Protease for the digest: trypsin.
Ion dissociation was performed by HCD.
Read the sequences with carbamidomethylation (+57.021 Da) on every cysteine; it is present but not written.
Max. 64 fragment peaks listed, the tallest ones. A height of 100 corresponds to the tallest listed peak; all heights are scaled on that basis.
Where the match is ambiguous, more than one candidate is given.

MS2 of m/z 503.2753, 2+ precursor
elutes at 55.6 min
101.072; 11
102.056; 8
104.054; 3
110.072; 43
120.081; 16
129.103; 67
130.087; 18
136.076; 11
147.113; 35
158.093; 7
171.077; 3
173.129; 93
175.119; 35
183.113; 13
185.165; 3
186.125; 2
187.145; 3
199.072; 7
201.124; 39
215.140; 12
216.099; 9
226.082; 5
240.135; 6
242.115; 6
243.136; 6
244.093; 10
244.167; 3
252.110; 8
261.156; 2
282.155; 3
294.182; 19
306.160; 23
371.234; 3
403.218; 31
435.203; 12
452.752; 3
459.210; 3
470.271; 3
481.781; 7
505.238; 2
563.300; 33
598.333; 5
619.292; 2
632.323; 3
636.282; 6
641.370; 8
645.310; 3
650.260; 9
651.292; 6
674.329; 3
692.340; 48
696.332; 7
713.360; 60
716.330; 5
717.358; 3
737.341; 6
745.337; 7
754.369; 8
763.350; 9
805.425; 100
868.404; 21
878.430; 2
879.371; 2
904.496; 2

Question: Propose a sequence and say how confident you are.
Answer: TVLEKEMR - 99%

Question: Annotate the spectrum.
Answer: 175.119 = y1, 306.160 = y2, 435.203 = y3, 563.300 = y4, 282.155 = y4 2+, 692.340 = y5, 805.425 = y6, 403.218 = y6 2+, 904.496 = y7, 452.752 = y7 2+, 201.124 = b2, 158.093 = y1-NH3, 674.329 = y5-H2O, 183.113 = b2-H2O, 173.129 = a2, 215.140 = internal LE-CO, 243.136 = internal LE, 102.056 = imm E, 104.054 = imm M